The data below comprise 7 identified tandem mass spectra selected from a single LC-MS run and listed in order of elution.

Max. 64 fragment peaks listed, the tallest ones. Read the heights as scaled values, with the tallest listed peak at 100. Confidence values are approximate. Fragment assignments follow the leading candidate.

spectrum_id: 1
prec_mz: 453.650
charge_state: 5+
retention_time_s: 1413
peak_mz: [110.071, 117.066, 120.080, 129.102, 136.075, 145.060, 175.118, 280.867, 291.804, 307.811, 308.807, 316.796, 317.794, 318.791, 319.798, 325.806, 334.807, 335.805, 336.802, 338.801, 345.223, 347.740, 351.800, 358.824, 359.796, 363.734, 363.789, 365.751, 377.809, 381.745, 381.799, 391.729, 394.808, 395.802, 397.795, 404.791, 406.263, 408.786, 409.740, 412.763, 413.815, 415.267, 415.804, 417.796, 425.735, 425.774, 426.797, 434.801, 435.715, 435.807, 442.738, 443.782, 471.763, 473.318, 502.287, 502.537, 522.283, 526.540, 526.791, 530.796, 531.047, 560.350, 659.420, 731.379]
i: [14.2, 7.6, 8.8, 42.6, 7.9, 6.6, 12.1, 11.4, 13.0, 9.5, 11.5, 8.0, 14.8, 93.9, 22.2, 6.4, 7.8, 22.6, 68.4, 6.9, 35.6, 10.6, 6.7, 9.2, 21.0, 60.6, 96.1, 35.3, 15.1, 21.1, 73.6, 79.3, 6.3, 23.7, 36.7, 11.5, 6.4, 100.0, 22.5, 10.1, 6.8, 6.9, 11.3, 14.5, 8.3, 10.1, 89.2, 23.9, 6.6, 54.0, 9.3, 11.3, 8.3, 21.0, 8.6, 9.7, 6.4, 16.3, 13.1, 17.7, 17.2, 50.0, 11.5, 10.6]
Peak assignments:
175.118 → y1 +R
345.223 → y3 +GI
473.318 → y4 +K
560.350 → y5 +S
659.420 → y6 +V
145.060 → b2 +GS
117.066 → a2
136.075 → Imm-Y
Hits:
  GSNSNRYERLKATQVSKGIR 90%

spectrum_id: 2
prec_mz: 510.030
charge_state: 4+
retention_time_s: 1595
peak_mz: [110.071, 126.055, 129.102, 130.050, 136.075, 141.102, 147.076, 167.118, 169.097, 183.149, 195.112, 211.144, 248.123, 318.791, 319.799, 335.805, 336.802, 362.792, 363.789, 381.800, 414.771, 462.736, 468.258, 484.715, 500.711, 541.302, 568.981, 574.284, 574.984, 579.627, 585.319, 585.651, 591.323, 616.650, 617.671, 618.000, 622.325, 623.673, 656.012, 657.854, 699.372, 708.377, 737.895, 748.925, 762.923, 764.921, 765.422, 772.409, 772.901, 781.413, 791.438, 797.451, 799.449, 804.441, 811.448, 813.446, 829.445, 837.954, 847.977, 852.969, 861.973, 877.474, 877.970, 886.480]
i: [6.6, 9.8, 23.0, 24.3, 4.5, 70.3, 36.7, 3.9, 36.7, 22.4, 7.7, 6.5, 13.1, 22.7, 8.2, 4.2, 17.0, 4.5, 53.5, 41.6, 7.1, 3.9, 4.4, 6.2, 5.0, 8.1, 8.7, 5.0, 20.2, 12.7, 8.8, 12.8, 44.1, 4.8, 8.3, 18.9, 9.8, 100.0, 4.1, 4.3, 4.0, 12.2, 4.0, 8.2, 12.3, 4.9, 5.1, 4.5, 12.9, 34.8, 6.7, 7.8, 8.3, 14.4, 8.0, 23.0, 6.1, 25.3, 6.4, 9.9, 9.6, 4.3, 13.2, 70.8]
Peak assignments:
147.076 → y1 +Q
248.123 → y2 +T
737.895 → y15²⁺
781.413 → y16²⁺ +S
837.954 → y17²⁺ +I
886.480 → y18²⁺ +P
591.323 → y18³⁺
623.673 → y19³⁺ +P
169.097 → b2 +AP
130.050 → y1-NH3
772.409 → y16-H2O²⁺
772.901 → y16-NH3²⁺
829.445 → y17-NH3²⁺
877.474 → y18-H2O²⁺
877.970 → y18-NH3²⁺
141.102 → a2
167.118 → PP-CO internal
183.149 → PI-CO internal
195.112 → PP internal
211.144 → PI internal
136.075 → Imm-Y
Hits:
  APPPISGGGYRARPAKAAATQ 90%

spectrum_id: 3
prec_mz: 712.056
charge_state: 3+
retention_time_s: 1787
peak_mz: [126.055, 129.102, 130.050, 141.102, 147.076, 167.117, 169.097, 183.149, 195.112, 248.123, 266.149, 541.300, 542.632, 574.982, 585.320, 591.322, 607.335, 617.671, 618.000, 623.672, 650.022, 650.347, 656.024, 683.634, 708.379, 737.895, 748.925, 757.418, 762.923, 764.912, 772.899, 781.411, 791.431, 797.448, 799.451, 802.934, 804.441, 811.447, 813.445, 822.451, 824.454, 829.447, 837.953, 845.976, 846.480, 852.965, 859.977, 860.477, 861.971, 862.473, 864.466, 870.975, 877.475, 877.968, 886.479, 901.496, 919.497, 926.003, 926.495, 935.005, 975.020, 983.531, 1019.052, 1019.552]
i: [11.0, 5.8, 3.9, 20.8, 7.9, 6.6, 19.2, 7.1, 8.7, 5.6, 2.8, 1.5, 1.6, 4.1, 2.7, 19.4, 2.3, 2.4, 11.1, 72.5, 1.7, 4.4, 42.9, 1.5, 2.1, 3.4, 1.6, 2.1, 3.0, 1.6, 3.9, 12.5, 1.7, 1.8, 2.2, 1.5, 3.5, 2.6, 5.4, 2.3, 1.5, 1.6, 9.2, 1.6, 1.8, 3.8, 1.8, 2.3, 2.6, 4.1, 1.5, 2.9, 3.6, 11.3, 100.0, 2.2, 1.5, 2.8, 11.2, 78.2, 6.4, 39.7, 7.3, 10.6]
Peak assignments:
147.076 → y1 +Q
248.123 → y2 +T
757.418 → y8
781.411 → y16²⁺
837.953 → y17²⁺ +I
886.479 → y18²⁺ +P
935.005 → y19²⁺ +P
623.672 → y19³⁺
983.531 → y20²⁺ +P
656.024 → y20³⁺
1019.052 → y21²⁺ +A
169.097 → b2 +PA
266.149 → b3 +P
737.895 → b15²⁺
130.050 → y1-NH3
772.899 → y16-NH3²⁺
829.447 → y17-NH3²⁺
877.475 → y18-H2O²⁺
877.968 → y18-NH3²⁺
926.003 → y19-H2O²⁺
926.495 → y19-NH3²⁺
975.020 → y20-NH3²⁺
864.466 → b18-NH3²⁺
141.102 → a2
167.117 → PP-CO internal
195.112 → PP internal
1019.552 → y21²⁺+i
Hits:
  PAPPPISGGGYRARPAKAAATQ 90%

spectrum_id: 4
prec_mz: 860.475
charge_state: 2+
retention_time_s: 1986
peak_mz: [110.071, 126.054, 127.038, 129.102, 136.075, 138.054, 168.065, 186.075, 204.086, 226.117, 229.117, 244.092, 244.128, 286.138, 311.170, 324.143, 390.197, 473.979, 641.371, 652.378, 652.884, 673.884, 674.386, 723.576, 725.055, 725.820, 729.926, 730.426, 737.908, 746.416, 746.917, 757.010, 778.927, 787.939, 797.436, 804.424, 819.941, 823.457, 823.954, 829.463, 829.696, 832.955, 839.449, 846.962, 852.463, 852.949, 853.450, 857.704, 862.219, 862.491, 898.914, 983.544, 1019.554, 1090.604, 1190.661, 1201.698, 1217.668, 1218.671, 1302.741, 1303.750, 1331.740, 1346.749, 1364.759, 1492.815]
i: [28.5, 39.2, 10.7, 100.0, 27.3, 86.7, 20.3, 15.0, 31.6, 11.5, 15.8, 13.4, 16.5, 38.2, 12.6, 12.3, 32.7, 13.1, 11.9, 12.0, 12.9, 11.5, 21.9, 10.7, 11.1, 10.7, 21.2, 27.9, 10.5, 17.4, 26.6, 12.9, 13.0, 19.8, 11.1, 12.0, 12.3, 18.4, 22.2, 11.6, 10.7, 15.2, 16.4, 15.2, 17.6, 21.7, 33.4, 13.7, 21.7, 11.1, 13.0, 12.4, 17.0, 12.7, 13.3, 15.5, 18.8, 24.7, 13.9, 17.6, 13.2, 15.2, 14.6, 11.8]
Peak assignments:
390.197 → y4
746.416 → y14²⁺
229.117 → b2 +ID
286.138 → b3 +G
1217.668 → b11
729.926 → b13²⁺ +LK
244.092 → y3-H2O
1346.749 → y12-NH3
673.884 → y12-NH3²⁺
737.908 → y14-NH3²⁺
778.927 → b14-NH3²⁺
136.075 → Imm-Y
730.426 → b13²⁺+i
746.917 → y14²⁺+i
1218.671 → b11+i
Hits:
  IDGAYTIRKAQLKDAG 90%

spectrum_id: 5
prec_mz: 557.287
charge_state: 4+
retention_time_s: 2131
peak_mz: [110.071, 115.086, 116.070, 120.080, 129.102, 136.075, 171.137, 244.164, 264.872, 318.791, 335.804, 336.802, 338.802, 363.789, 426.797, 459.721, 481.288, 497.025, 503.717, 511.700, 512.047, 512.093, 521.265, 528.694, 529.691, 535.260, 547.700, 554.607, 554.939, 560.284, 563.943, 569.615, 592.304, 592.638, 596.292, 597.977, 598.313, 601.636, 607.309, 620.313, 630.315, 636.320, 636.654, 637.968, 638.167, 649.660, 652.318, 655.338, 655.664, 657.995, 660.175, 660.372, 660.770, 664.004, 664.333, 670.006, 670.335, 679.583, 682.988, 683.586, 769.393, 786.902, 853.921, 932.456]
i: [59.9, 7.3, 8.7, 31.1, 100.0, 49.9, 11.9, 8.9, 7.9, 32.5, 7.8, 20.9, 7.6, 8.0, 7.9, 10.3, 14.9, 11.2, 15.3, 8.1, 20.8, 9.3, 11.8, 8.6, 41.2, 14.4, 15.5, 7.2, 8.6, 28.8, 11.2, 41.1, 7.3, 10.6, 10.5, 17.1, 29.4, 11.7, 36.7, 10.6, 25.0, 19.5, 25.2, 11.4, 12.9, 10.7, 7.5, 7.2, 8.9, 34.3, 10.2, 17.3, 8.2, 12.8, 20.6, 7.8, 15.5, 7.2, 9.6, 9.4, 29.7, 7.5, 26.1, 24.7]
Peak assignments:
769.393 → b8
932.456 → b9 +Y
535.260 → b10²⁺ +H
853.921 → b16²⁺
569.615 → b16³⁺
607.309 → b17³⁺ +L
636.320 → b18³⁺ +S
670.006 → b19³⁺ +T
110.071 → Imm-H
136.075 → Imm-Y
636.654 → b18³⁺+i
670.335 → b19³⁺+i
Hits:
  NGGARLAEYHAKATEHLSTLS 90%

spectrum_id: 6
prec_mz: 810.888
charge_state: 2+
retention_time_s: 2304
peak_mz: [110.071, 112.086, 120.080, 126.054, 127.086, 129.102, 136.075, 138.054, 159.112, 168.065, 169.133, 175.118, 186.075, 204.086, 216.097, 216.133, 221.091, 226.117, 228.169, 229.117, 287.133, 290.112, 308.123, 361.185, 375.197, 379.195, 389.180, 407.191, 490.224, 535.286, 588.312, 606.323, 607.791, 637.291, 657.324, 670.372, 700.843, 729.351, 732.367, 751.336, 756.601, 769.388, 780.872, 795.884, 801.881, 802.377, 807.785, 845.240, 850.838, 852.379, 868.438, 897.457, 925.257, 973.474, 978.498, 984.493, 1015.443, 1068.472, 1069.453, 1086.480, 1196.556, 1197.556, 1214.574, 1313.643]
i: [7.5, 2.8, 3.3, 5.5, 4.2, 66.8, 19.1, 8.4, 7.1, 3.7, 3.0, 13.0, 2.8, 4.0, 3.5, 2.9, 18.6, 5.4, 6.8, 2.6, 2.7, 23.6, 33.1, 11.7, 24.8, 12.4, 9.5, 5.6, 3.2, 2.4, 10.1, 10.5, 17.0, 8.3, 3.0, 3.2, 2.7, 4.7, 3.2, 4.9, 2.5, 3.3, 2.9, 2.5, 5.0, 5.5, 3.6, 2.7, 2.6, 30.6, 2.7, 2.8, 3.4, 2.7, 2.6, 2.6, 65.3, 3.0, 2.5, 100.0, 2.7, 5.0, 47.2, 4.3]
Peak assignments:
175.118 → y1 +R
375.197 → y3 +AE
490.224 → y4 +D
637.291 → y5 +F
751.336 → y6 +N
852.379 → y7 +T
1015.443 → y8 +Y
1086.480 → y9 +A
1214.574 → y10 +K
607.791 → y10²⁺
1313.643 → y11 +V
657.324 → y11²⁺
700.843 → y12²⁺ +S
729.351 → y13²⁺ +G
221.091 → b2 +YG
308.123 → b3 +S
407.191 → b4 +V
535.286 → b5 +K
606.323 → b6 +A
769.388 → b7 +Y
287.133 → y2-NH3
1068.472 → y9-H2O
1069.453 → y9-NH3
1196.556 → y10-H2O
1197.556 → y10-NH3
290.112 → b3-H2O
389.180 → b4-H2O
588.312 → b6-H2O
379.195 → a4
801.881 → p-H2O²⁺
216.097 → TN internal
228.169 → VK internal
112.086 → Imm-R-NH3
120.080 → Imm-F
136.075 → Imm-Y
802.377 → p-H2O²⁺+i
Hits:
  YGSVKAYTNFDAER 99%

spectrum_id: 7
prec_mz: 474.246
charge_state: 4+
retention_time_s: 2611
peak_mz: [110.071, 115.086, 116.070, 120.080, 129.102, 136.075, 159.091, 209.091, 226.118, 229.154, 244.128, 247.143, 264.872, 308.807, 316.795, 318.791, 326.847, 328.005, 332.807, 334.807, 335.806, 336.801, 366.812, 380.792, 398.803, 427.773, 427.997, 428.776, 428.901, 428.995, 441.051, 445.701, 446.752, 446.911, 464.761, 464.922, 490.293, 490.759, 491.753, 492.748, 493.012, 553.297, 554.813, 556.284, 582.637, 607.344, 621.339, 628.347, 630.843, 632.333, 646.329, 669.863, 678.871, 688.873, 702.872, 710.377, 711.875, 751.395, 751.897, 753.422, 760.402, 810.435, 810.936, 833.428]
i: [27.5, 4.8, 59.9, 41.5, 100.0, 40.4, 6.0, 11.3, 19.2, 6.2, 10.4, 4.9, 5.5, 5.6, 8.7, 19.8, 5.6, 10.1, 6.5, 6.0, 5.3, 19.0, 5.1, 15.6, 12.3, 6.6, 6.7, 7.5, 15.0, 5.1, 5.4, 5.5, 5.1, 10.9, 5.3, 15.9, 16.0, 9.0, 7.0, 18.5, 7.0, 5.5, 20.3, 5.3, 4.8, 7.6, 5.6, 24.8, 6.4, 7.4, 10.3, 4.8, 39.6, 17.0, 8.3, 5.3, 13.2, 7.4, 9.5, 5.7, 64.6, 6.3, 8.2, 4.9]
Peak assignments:
116.070 → y1 +P
229.154 → y2 +L
490.293 → y8²⁺
554.813 → y9²⁺ +E
628.347 → y10²⁺ +F
678.871 → y11²⁺ +T
760.402 → y12²⁺ +Y
669.863 → y11-H2O²⁺
751.395 → y12-H2O²⁺
244.128 → DK internal
110.071 → Imm-H
120.080 → Imm-F
136.075 → Imm-Y
751.897 → y12-H2O²⁺+i
Hits:
  MDKYTFELSRRTHLP 99%

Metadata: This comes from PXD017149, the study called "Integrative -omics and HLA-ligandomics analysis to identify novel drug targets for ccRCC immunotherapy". Organism(s): Homo sapiens. Recorded for this sample: material: tumor tissue; clinical group: clear cell renal cell carcinoma; extract: HLA class II peptides (Tü39 and L243 immunoprecipitation). The peptides went into the measurement without being digested by a protease. Instrument = LTQ Orbitrap; fragmentation = HCD.